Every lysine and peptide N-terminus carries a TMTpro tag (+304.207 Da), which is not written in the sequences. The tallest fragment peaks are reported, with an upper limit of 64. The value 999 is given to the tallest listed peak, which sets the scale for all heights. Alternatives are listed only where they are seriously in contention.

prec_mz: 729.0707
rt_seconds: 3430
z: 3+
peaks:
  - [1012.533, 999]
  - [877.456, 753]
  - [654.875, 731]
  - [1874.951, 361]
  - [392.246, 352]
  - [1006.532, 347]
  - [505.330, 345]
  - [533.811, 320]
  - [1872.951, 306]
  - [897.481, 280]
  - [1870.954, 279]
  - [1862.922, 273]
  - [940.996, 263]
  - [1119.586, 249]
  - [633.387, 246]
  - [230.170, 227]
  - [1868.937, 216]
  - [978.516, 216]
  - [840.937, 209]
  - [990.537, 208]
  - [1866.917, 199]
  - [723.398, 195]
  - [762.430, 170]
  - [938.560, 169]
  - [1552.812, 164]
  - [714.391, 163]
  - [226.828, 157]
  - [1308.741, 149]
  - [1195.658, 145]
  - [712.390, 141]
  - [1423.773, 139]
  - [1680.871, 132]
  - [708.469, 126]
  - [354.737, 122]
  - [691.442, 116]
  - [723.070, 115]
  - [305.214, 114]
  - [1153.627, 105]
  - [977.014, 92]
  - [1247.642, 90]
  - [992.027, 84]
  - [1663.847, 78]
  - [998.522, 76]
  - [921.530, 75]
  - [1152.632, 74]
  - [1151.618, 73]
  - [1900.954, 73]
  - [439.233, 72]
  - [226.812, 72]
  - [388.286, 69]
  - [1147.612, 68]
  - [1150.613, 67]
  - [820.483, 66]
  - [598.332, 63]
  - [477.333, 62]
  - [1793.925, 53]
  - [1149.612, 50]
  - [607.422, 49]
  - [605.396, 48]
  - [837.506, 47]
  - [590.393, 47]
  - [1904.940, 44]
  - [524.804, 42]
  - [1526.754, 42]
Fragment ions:
305.214 intact tag
354.737 y3^2
392.246 b1
477.333 a2
505.330 b2
524.804 y6-H2O^2
533.811 y6^2
590.393 y2-NH3
598.332 y7^2
605.396 a3
607.422 y2
633.387 b3
654.875 y8^2
691.442 y3-NH3
708.469 y3
712.390 y9^2
723.070 precursor-H2O^3
723.398 precursor-NH3^3
762.430 b4
820.483 y4-NH3
837.506 y4
840.937 y11^2
877.456 b5
897.481 y12^2
921.530 y5-NH3
938.560 y5
990.537 b6
1119.586 b7
1195.658 y7
1247.642 b8
1308.741 y8
1423.773 y9
1552.812 y10
1663.847 y11-NH3
1680.871 y11
Assignment: SIQEDLEQTETKR, very high, 99%
Mods: only the fixed ones
Mass error: +0.9 ppm
Explained intensity: 55%
Cleavages seen: 11 of 12
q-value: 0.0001
From protein: Trigger factor (tig, Q6MH01)
Taxon: Bdellovibrio bacteriovorus
Precursor neutral mass: 2184.190 Da

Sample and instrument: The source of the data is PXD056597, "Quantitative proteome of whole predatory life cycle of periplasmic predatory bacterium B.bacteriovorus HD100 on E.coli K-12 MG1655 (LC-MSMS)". Derived from Bdellovibrio bacteriovorus HD100. Sample conditions: strain: HD100 and K-12 MG1655; material: cell pellet; genotype: wild type; medium: Ca/HEPES buffer. Protease used: trypsin. Spectrometer: Orbitrap Fusion Lumos.